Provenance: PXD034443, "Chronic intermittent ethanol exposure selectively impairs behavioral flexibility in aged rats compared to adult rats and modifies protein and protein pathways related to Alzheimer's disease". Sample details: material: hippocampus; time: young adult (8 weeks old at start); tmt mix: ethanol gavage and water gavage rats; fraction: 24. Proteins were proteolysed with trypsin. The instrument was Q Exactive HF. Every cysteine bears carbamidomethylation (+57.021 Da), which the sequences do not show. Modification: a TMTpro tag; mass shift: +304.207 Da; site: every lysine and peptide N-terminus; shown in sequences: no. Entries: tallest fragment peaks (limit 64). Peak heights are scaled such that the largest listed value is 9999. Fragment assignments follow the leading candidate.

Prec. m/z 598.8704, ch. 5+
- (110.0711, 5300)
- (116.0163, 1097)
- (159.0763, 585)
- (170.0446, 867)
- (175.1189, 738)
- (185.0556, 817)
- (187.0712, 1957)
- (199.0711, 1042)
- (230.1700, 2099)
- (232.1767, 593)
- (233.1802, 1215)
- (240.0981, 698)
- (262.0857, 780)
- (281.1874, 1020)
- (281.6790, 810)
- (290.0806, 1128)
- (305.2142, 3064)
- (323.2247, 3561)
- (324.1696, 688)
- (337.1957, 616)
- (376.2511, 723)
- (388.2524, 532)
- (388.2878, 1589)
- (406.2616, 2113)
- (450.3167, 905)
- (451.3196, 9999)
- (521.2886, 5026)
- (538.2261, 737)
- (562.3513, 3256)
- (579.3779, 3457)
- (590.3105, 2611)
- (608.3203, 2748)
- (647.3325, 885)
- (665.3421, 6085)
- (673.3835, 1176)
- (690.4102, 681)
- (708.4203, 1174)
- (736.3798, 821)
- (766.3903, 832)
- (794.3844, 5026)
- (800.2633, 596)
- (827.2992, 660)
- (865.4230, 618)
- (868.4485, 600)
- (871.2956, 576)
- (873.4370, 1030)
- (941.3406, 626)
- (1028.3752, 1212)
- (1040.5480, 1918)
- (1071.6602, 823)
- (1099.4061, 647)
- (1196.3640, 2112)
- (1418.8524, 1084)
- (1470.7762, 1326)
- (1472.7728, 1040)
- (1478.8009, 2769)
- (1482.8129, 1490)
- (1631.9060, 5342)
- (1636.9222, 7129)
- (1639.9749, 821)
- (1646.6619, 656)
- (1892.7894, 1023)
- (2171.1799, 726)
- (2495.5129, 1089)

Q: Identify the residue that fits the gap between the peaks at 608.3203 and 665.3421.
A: With a residue mass of 57.0215, glycine (G) matches the gap of 57.0218.

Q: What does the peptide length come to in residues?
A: 21 residues.

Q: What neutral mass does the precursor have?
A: Mass (neutral) 2989.316 Da, computed as (m/z − 1.00728) × 5.

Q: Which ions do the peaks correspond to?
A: y1 451.3196 | y2 579.3779 | y3 708.4203 | y4 868.4485 | b1 406.2616 | b2 521.2886 | b3 608.3203 | b4 665.3421 | b5 794.3844 | b6 865.4230 | b15 1892.7894 | y2-NH3 562.3513 | y2-NH3++ 281.6790 | y3-H2O 690.4102 | b3-H2O 590.3105 | b4-H2O 647.3325 | b13-H2O 1646.6619 | a5 766.3903 | AS internal 159.0763 | GE internal 187.0712 | CE-CO internal 262.0857 | CE internal 290.0806 | H immonium 110.0711 | cleaved tag 305.2142

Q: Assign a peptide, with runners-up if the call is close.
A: TDSGEASNCEGHDLDTECEQK
Confidence: confident, 99%
Not ruled out: none

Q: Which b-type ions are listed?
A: b1, b2, b3, b4, b5, b6 and b15.